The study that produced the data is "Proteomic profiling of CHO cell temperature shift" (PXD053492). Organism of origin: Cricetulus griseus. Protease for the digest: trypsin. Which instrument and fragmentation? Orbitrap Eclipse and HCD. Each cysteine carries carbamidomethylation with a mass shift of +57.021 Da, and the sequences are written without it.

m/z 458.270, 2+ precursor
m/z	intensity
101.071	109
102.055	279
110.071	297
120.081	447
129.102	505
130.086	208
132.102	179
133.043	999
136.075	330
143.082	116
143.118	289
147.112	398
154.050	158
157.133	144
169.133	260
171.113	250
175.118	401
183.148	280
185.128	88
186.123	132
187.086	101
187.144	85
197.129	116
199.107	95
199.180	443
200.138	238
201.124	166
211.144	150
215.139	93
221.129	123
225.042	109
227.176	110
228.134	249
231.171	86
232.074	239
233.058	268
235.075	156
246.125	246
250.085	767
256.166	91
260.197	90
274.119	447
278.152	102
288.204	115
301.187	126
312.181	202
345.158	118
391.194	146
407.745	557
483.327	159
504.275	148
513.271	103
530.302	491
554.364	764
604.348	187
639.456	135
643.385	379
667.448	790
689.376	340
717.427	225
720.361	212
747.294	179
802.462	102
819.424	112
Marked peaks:
* 129.102 = y1-H2O
* 130.086 = y1-NH3
* 133.043 = Imm-C(cam)
* 147.112 = y1
* 171.113 = a2
* 199.107 = b2
* 260.197 = y2
* 407.745 = y7++
* 604.348 = y5
* 717.427 = y6
Peptide candidates:
1. TPLCAILK [highly likely]
Modified residues: only the fixed ones
Molecular formula: C41H74N10O11S
Bond coverage: 5 of 7
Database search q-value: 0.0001
Order not fixed by the main ion series: C4-I6